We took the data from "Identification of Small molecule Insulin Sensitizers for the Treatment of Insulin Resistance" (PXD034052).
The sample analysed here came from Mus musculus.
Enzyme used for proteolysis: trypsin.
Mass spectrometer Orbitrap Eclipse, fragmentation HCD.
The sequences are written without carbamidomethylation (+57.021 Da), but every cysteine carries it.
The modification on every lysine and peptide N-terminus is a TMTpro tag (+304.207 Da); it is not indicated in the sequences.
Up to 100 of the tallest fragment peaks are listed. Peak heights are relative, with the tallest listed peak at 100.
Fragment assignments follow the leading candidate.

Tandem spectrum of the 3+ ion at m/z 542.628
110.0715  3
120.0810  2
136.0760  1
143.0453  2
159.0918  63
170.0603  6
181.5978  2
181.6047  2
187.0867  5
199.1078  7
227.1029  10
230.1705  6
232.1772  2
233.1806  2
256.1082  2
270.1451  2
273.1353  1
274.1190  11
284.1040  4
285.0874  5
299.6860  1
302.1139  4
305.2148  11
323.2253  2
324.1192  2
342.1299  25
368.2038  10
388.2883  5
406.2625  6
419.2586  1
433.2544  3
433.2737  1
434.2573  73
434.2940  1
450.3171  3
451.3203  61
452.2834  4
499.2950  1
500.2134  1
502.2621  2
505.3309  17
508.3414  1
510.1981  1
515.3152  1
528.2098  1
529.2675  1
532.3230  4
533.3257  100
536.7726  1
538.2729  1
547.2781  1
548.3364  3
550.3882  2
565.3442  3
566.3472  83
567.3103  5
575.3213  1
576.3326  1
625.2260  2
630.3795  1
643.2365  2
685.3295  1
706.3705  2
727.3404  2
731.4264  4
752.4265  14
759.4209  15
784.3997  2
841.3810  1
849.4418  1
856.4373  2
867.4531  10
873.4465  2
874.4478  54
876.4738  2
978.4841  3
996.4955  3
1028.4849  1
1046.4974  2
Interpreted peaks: 159.0918 = immonium W, 199.1078 = internal PE-CO, 227.1029 = internal PE, 274.1190 = internal DW-CO, 302.1139 = internal DW, 305.2148 = intact tag, 324.1192 = internal PED-H2O, 342.1299 = internal PED, 368.2038 = y3-NH3++, 406.2625 = a1, 434.2573 = b1, 434.2940 = y1-NH3, 451.3203 = y1, 505.3309 = a2, 515.3152 = b2-H2O, 528.2098 = internal PEDW, 533.3257 = b2, 538.2729 = y6-H2O++, 547.2781 = y6++, 548.3364 = y2-H2O, 566.3472 = y2, 630.3795 = b3, 643.2365 = internal PEDWD, 731.4264 = a4, 752.4265 = y3, 759.4209 = b4, 849.4418 = y4-H2O, 856.4373 = b5-H2O, 867.4531 = y4, 874.4478 = b5, 978.4841 = y5-H2O, 996.4955 = y5
Best match: EVPEDWDK
How sure: secure, 99%
Modifications: only the fixed ones
Share of listed intensity explained: 85%
Cleavages seen: 7 of 7
Species: Mus musculus
Neutral mass: 1624.862 Da
Peptide ends: one end was not made by the enzyme
Order taken from the database: none